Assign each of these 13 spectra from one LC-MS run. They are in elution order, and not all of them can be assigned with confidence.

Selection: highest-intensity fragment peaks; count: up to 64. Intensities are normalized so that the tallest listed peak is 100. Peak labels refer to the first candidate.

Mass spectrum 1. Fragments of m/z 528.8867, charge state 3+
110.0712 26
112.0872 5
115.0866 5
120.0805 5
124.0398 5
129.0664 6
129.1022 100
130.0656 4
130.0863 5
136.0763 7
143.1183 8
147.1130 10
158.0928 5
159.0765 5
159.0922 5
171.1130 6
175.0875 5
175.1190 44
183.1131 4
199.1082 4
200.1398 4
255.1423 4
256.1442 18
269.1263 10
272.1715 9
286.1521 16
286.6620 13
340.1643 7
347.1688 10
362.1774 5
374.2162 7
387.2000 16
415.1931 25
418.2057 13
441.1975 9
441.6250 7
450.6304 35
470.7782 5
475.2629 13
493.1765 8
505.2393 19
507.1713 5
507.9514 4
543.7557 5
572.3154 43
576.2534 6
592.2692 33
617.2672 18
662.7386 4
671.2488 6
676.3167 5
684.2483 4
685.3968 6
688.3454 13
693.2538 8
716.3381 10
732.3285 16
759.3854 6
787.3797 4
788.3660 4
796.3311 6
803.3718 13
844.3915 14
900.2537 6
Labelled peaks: 112.09 [imm(R-NH3)] | 158.09 [y1-NH3] | 175.12 [y1] | 183.11 [b2-NH3] | 200.14 [b2] | 286.15 [y2-NH3] | 286.66 [y5++] | 374.22 [y3] | 441.63 [b8-H2O++] | 450.63 [b8++] | 475.26 [y4] | 507.17 [b9++] | 572.32 [y5] | 684.25 [y12-H2O++] | 685.40 [y6] | 693.25 [y12++] | 900.25 [b8]
First choice: AKDDDDSDIPTAQR with a calcium ion in place of two protons (+37.947 Da); the site is not settled - 40%

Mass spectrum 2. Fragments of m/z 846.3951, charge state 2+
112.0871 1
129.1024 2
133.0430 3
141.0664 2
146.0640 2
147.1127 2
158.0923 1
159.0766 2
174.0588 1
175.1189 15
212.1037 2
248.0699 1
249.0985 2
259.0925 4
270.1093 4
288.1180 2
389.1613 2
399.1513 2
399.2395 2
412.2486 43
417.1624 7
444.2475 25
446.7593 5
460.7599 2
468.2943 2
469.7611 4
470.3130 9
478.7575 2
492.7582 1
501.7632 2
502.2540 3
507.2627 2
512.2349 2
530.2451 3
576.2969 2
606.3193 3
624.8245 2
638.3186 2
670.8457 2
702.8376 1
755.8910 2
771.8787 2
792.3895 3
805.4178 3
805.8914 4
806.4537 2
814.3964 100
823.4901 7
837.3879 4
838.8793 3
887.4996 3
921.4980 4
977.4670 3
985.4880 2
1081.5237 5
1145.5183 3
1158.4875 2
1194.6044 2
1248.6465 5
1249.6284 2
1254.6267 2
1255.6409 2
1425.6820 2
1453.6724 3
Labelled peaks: 112.09 [imm(R-NH3)] | 133.04 [imm(C(cam))] | 141.07 [b2-H2O] | 158.09 [y1-NH3] | 159.08 [b2] | 175.12 [y1] | 270.11 [b3-H2O] | 288.12 [b3] | 399.15 [b4-H2O] | 412.25 [y8-CH4SO++] | 417.16 [b4] | 444.25 [y8++] | 469.76 [y9-CH4SO++] | 470.31 [y4] | 501.76 [y9++] | 502.25 [a5] | 512.23 [b5-H2O] | 530.25 [b5] | 606.32 [y11-CH4SO++] | 638.32 [y11++] | 670.85 [y12-CH4SO++] | 702.84 [y12++] | 814.40 [parent-CH4SO++] | 823.49 [y8-CH4SO] | 837.39 [parent-H2O++] | 985.49 [y9-NH3] | 1145.52 [y10-NH3] | 1158.49 [b11-CH4SO] | 1453.67 [b14-CH4SO]
First choice: GTEEIC[Carbamidomethyl]N[Deamidated]GGM[Oxidation]RPVVR - 99%

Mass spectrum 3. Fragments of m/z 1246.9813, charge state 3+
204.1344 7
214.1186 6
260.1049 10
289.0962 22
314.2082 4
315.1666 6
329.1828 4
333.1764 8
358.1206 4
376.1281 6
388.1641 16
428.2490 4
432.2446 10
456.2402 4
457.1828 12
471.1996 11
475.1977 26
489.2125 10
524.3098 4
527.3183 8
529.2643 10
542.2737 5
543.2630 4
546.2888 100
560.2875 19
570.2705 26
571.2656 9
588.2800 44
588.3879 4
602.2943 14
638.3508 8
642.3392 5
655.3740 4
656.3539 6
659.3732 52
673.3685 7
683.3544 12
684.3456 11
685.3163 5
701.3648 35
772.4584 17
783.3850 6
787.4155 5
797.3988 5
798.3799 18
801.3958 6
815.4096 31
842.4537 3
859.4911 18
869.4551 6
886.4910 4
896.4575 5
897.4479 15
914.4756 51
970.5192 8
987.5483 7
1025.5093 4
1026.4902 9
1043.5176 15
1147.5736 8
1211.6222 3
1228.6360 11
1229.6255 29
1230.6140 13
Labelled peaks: 204.13 [y2] | 314.21 [int. SLI] | 329.18 [int. QSL] | 358.12 [int. C[Carbamidomethyl]QS-H2O] | 376.13 [int. C[Carbamidomethyl]QS] | 388.16 [int. INC[Carbamidomethyl]] | 428.25 [int. SLIN] | 432.24 [y4] | 475.20 [int. VC[Carbamidomethyl]QS] | 489.21 [int. C[Carbamidomethyl]QSL] | 529.26 [y5-NH3] | 546.29 [y5] | 642.34 [y6-NH3] | 659.37 [y6] | 772.46 [y7] | 842.45 [y8-NH3] | 859.49 [y8] | 970.52 [y9-NH3] | 987.55 [y9] | 1147.57 [y10] | 1211.62 [b12] | 1228.64 [y11-H2O] | 1229.63 [y11-NH3]
First choice: AELPPPYTAIASPDASGIPVINC[Carbamidomethyl]RVC[Carbamidomethyl]QSLINLDGK via the M+2 peak - 90%

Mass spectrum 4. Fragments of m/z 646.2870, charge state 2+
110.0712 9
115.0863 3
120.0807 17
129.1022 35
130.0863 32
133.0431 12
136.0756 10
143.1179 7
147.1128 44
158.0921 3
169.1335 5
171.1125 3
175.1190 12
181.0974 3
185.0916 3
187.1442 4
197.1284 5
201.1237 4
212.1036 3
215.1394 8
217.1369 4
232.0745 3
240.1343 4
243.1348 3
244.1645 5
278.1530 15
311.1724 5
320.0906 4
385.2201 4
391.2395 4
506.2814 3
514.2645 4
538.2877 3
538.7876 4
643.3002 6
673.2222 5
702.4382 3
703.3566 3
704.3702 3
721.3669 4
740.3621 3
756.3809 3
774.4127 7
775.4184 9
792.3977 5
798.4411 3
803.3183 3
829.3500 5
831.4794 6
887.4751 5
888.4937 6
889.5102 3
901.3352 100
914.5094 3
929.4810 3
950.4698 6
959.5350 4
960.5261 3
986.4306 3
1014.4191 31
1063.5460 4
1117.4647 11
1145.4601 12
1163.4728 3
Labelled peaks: 129.10 [y1-H2O] | 130.09 [y1-NH3] | 147.11 [y1] | 278.15 [y2] | 385.22 [int. RLD] | 391.24 [y3] | 514.26 [int. ERLD] | 673.22 [b5] | 901.34 [b7] | 986.43 [a8] | 1014.42 [b8] | 1117.46 [a9] | 1145.46 [b9]
First choice: C[Pyro-carbamidomethyl]DEERLDIMK - 35%

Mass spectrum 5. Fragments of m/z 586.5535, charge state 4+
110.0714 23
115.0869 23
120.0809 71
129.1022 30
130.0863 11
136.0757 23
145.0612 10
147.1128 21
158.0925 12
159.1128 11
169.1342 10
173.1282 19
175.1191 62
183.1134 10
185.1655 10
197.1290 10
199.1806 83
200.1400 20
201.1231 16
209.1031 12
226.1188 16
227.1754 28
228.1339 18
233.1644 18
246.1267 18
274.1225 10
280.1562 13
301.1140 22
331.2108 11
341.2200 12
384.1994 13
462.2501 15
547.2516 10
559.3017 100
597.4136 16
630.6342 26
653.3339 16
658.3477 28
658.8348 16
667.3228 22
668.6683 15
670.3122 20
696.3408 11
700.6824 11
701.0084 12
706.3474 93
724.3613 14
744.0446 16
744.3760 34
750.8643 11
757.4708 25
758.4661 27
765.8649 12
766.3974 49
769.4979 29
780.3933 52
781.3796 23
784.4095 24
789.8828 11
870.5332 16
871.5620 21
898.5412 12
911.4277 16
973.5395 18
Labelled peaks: 110.07 [imm(H)] | 158.09 [y1-NH3] | 175.12 [y1] | 199.18 [a2] | 227.18 [b2] | 280.16 [y5++] | 331.21 [y3] | 341.22 [b3] | 384.20 [y7-NH3++] | 462.25 [y4] | 559.30 [y5] | 630.63 [y18+++] | 706.35 [y20+++] | 744.04 [y21+++] | 744.38 [y21+++ M+1] | 780.39 [b15++] | 784.41 [y7]
First choice: IINLGPVHPGPLSPEPQPMGVR + a calcium ion in place of two protons (+37.947 Da) (site open) - 40%

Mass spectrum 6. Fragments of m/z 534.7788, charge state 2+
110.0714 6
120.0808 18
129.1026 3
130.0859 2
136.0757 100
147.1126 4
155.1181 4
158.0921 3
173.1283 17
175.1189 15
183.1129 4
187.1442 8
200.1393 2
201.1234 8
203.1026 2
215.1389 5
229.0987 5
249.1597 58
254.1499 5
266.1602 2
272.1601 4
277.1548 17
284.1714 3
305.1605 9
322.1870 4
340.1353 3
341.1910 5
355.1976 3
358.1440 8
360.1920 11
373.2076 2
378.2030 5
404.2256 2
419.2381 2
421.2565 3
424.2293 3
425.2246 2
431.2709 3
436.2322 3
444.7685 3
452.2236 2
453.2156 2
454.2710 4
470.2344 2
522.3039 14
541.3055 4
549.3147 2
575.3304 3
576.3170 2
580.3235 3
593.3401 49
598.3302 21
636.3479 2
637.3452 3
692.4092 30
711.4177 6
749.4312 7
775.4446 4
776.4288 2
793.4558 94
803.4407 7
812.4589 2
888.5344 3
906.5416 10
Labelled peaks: 110.07 [imm(H)] | 129.10 [y1-H2O] | 130.09 [y1-NH3] | 147.11 [y1] | 229.10 [a2] | 266.16 [y2-H2O] | 284.17 [y2] | 340.14 [b3-H2O] | 341.19 [y3] | 358.14 [b3] | 453.22 [b4-H2O] | 454.27 [y4] | 541.31 [y5] | 580.32 [y6-H2O] | 598.33 [y6] | 711.42 [y7] | 812.46 [y8]
First choice: C[Pyro-carbamidomethyl]LTLGSLGHK - 40%

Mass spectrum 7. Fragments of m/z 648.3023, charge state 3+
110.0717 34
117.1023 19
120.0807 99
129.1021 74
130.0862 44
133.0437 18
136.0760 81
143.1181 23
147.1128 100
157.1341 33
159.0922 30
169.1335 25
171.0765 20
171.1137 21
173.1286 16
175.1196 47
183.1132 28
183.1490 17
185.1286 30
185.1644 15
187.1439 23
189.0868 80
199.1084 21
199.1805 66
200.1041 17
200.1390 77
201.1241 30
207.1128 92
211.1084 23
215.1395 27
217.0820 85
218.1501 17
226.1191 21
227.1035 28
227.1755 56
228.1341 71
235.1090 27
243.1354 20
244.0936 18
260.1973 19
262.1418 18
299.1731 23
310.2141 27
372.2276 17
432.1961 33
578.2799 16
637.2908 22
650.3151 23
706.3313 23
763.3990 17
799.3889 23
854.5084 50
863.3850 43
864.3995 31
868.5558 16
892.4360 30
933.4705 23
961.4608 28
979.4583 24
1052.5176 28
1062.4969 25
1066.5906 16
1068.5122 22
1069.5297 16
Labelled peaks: nothing assigned
First choice: none found

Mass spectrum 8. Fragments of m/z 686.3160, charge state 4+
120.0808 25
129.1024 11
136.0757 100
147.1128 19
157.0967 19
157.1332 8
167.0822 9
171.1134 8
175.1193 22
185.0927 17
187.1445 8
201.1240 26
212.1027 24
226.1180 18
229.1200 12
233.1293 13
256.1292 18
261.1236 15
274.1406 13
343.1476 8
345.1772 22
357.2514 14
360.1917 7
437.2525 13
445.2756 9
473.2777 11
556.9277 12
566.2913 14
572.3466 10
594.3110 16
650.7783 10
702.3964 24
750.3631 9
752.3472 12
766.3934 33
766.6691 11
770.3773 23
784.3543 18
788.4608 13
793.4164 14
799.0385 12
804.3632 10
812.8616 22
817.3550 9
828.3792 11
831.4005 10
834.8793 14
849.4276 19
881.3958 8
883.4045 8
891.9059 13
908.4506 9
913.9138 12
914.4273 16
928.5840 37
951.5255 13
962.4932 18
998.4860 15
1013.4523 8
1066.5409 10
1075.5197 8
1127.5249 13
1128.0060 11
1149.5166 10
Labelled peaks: 136.08 [imm(Y)] | 175.12 [y1] | 233.13 [a2] | 256.13 [int. SAP] | 261.12 [b2] | 274.14 [int. SVS] | 345.18 [int. SVSA] | 437.25 [y3] | 566.29 [y4] | 793.42 [y6] | 817.36 [b8] | 834.88 [y14++] | 908.45 [y7] | 913.91 [y16++] | 1149.52 [y21++]
First choice: YPSPPMGSVSAPNLPTAEDNLEYVR + a calcium ion in place of two protons (+37.947 Da) (site open) - 40%

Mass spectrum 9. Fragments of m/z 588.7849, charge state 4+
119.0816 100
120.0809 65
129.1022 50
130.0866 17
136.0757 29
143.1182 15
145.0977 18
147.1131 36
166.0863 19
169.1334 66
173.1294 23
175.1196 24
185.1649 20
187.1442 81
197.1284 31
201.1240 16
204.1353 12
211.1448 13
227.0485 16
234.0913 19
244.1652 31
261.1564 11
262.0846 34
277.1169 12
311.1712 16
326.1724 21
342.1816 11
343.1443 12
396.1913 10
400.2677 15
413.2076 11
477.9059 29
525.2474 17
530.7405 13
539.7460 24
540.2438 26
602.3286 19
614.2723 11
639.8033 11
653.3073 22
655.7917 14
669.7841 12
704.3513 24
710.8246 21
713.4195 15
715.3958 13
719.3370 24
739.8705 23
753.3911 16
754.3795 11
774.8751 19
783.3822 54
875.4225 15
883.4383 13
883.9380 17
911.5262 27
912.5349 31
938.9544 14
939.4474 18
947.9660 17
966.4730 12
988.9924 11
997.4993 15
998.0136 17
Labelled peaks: 129.10 [y1-H2O] | 130.09 [y1-NH3] | 147.11 [y1] | 234.09 [a2] | 261.16 [y2] | 262.08 [b2] | 326.17 [int. PVE] | 602.33 [y5] | 704.35 [y12++] | 739.87 [y13++] | 774.88 [y14-NH3++] | 783.38 [y14++] | 883.44 [y16++] | 883.94 [y16++ M+1] | 938.95 [y17-H2O++] | 939.45 [y17-NH3++] | 947.97 [y17++] | 988.99 [y18-NH3++] | 997.50 [y18++]
First choice: TC[Carbamidomethyl]PVESLSAINQVEALNNLNK plus a calcium ion in place of two protons (+37.947 Da), site not determined - 90%

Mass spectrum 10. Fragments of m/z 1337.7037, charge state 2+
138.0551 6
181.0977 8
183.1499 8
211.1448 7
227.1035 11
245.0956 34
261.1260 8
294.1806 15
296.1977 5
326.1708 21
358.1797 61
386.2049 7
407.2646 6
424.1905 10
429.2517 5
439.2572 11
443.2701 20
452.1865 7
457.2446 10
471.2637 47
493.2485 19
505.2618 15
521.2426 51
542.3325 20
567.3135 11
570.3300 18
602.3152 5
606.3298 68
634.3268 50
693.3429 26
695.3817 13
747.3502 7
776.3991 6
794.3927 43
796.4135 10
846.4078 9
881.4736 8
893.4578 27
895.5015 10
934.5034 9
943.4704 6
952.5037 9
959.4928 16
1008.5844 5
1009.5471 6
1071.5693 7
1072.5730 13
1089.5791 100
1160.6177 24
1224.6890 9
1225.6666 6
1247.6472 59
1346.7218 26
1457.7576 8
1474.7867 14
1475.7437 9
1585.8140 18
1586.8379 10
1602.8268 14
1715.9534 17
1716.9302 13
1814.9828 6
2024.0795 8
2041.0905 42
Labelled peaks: 183.15 [a2] | 211.14 [b2] | 227.10 [int. PE] | 245.10 [int. PM[Oxidation]] | 261.13 [int. M[Oxidation]L] | 294.18 [b3-CH4SO] | 296.20 [int. PVV] | 326.17 [int. PEV] | 358.18 [b3] | 386.20 [y3-H2O] | 407.26 [b4-CH4SO] | 424.19 [int. M[Oxidation]LY] | 439.26 [int. PEVI] | 443.27 [a4] | 471.26 [b4] | 505.26 [y4] | 521.24 [int. PM[Oxidation]LY] | 567.31 [int. PEVIQ] | 570.33 [b5-CH4SO] | 606.33 [a5] | 634.33 [b5] | 693.34 [y6] | 794.39 [y7] | 893.46 [y8] | 959.49 [b8] | 1071.57 [y10-H2O] | 1072.57 [b9] | 1089.58 [y10] | 1160.62 [y11] | 1247.65 [y12] | 1346.72 [y13] | 1457.76 [y14-NH3] | 1474.79 [y14] | 1585.81 [b14] | 1602.83 [y15] | 1814.98 [y17] | 2041.09 [y19]
First choice: LPM[Oxidation]LYPEVIQQVSAPVVTSTTQEK - 99%

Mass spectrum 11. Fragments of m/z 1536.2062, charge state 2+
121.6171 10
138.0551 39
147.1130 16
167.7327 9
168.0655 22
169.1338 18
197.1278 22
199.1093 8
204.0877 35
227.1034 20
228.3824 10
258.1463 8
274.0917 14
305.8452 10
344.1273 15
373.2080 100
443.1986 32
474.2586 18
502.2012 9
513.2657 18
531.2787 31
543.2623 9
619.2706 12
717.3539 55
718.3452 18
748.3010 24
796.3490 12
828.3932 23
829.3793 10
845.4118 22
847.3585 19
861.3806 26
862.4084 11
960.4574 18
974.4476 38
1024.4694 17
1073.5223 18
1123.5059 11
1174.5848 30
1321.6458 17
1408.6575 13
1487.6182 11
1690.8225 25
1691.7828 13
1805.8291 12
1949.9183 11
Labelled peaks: 147.11 [y1] | 169.13 [a2] | 197.13 [b2] | 199.11 [int. TP] | 227.10 [int. PE] | 258.15 [y2-H2O] | 344.13 [int. PMN[Deamidated]] | 373.21 [y3] | 443.20 [b4] | 474.26 [y4] | 513.27 [y5-H2O] | 531.28 [y5] | 717.35 [y6] | 828.39 [y7-NH3] | 845.41 [y7] | 847.36 [b8] | 960.46 [b9] | 974.45 [y8] | 1073.52 [y9] | 1123.51 [b10] | 1174.58 [y10] | 1321.65 [y11] | 1408.66 [y12] | 1690.82 [y15]
First choice: VPMN[Deamidated]GFAELYGSNGPQSFTVEQWGTPEK - 95%

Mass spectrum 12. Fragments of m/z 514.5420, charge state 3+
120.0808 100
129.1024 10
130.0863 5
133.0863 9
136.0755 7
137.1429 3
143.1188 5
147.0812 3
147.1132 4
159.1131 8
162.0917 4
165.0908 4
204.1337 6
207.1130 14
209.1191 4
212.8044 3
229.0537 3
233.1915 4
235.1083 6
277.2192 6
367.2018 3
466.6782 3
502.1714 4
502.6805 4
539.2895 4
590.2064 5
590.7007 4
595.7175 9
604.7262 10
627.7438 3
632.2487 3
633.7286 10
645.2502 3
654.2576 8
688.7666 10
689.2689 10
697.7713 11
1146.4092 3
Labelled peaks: 120.08 [imm(F)] | 129.10 [y1-H2O] | 130.09 [y1-NH3] | 136.08 [imm(Y)] | 147.11 [y1] | 204.13 [y2] | 207.11 [a2] | 235.11 [b2] | 367.20 [y3] | 539.29 [y5] | 595.72 [y12-H2O++] | 604.73 [y12++] | 645.25 [y13-H2O++] | 654.26 [y13++] | 688.77 [y14-H2O++] | 689.27 [y14-NH3++] | 697.77 [y14++]
First choice: FSVSGEGEGDATYGK with a potassium ion in place of a proton (+37.956 Da) (unlocalised) - 90%

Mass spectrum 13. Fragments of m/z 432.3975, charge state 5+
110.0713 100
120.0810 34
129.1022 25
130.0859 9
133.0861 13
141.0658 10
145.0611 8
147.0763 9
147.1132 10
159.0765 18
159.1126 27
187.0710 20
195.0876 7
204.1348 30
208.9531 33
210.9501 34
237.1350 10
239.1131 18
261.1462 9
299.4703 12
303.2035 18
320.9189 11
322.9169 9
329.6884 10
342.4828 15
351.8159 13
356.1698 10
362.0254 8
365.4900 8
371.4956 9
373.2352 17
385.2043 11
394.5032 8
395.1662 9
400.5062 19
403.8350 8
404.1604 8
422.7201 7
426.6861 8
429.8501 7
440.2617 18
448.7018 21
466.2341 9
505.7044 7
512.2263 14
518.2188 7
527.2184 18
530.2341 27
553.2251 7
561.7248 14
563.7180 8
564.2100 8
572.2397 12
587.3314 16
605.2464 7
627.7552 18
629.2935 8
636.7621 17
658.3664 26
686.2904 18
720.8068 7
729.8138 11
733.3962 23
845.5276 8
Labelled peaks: 110.07 [imm(H)] | 120.08 [imm(F)] | 129.10 [y1-H2O] | 130.09 [y1-NH3] | 141.07 [int. AS-H2O] | 145.06 [int. SG] | 147.11 [y1] | 159.08 [int. AS] | 187.07 [int. GE] | 204.13 [y2] | 237.14 [int. HV] | 239.11 [b2] | 303.20 [y3] | 329.69 [y6++] | 356.17 [int. AFH] | 385.20 [y7-H2O++] | 422.72 [y8++] | 440.26 [y4] | 466.23 [y9++] | 512.23 [b5-H2O] | 518.22 [b10-H2O++] | 527.22 [b10++] | 530.23 [b5] | 561.72 [b11-H2O++] | 587.33 [y5] | 605.25 [b12-H2O++] | 627.76 [y12-H2O++] | 629.29 [b6] | 636.76 [y12++] | 658.37 [y6] | 686.29 [b14++] | 720.81 [y14-H2O++] | 729.81 [y14++]
First choice: HTFSGVASVESSSGEAFHVGK plus a potassium ion in place of a proton (+37.956 Da), site not determined - 90%

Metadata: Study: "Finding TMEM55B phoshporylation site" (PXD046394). Taxon: Homo sapiens. Sample conditions: strain: U2OS; material: cells; genotype: TMEM55B wild type-GFP expression (adenovirus); extract: GFP pull-down, gel band, chymotrypsin digest. These are HCD spectra acquired on Orbitrap Fusion Lumos.